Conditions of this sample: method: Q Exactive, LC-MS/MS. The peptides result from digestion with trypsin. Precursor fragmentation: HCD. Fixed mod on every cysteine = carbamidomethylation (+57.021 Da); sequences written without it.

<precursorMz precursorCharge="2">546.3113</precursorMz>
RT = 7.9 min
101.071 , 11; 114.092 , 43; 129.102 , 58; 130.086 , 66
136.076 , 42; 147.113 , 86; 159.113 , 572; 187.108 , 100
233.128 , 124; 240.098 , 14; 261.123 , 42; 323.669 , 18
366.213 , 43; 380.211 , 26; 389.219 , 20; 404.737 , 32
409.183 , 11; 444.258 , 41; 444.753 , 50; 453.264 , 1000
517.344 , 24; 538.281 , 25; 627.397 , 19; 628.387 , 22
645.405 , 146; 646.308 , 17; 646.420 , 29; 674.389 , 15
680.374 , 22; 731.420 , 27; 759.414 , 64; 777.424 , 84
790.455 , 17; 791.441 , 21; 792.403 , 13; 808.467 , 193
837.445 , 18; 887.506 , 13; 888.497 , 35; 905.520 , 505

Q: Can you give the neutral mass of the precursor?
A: Multiplying (m/z − 1.00728) by 2 gives a neutral mass of 1090.608 Da.

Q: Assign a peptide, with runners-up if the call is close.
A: SVPYQRTLK
Estimated probability: 90%

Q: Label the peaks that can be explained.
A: 453.264 is y7++; 159.113 is a2+; 905.520 is y7+; 808.467 is y6+; 645.405 is y5+; 233.128 is PY-CO internal; 187.108 is b2+; 147.113 is y1+; 130.086 is y1-NH3+; 759.414 is PYQRTL internal; 129.102 is y1-H2O+; 444.753 is y7-NH3++; 136.076 is imm Y; 261.123 is PY internal; 444.258 is y7-H2O++; 888.497 is y7-NH3+; 404.737 is y6++; 517.344 is y4+; 791.441 is y6-NH3+; 627.397 is y5-H2O+; 790.455 is y6-H2O+; 887.506 is y7-H2O+; 101.071 is imm Q

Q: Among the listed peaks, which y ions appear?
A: y1, y4, y5, y6 and y7.

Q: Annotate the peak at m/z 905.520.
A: For m/z 905.520, the assignment is y7+: the last 7 residues (PYQRTLK), charge 1+.